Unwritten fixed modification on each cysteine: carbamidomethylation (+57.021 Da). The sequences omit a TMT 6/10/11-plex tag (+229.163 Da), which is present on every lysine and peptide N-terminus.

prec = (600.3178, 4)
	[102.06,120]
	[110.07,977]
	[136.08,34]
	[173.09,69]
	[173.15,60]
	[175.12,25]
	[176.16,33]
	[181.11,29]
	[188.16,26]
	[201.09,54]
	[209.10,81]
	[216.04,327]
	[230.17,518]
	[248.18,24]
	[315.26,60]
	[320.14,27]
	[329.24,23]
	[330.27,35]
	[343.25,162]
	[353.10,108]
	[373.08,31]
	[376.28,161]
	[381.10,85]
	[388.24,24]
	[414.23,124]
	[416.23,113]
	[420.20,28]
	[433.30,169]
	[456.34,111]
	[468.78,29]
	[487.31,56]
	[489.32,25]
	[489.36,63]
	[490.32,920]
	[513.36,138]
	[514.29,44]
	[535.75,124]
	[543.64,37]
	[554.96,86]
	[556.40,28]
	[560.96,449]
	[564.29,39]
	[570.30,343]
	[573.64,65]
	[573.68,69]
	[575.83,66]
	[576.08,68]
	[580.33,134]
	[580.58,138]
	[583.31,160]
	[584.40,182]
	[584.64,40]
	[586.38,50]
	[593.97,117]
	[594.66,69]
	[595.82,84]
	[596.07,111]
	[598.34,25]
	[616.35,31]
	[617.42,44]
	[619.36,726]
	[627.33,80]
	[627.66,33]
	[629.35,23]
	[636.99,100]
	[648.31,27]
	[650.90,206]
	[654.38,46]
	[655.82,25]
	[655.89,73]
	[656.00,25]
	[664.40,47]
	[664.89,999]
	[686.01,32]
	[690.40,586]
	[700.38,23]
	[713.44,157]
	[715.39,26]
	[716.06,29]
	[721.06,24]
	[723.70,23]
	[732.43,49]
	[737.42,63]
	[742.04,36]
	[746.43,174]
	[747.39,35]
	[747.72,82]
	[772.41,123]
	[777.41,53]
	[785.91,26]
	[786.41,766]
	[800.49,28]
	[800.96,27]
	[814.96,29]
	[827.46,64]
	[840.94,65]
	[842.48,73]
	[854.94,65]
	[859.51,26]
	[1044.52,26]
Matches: {"LLGAEEKEY[+79.9663]HAEGGK": "highly likely"}
Formula: C95[13C]12H172N22[15N]3O34P; Calculated monoisotopic mass: 2397.2550 Da; Precursor mass error: -5.4 ppm; Explained intensity: 74%; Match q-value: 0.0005; Protein: Epidermal growth factor receptor (EGFR, P00533); Position in protein: 861-875
Annotated peaks:
664.89: b8^2
110.07: imm. H
490.32: y3
786.41: b9^2
619.36: y4
690.40: y5
230.17: cleaved tag
570.30: b10^3
216.04: imm. Y(ph)
584.40: b4
433.30: y2
343.25: b1
376.28: y1
713.44: b5
513.36: b3
414.23: y6^2
535.75: y7^2
102.06: imm. E
593.97: b11^3
456.34: b2
596.07: p-NH3^4
353.10: int. Y[+79.9663]H-CO
636.99: b12^3
381.10: int. Y[+79.9663]H
595.82: p-H2O^4
209.10: int. HA
842.48: b6
655.89: b8-H2O^2
173.09: int. AE-CO
576.08: p-H3PO4^4+i
575.83: p-H3PO4^4
854.94: b10^2
827.46: y6
315.26: a1
487.31: int. EK
201.09: int. AE
777.41: b9-H2O^2
136.08: imm. Y
686.01: y14^3
373.08: int. EY[+79.9663]
616.35: int. EEK
181.11: int. HA-CO
556.40: a4
648.31: y13^3
656.00: b13^3
598.34: int. EEK-H2O

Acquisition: This sample is of Homo sapiens origin. Sample conditions: strain: patient-derived xenograft line GBM84; material: glioblastoma xenograft tumour tissue; health: glioblastoma; method: TMT10plex labelling. The protein sample was treated with trypsin for digestion. Fragmentation mode: HCD.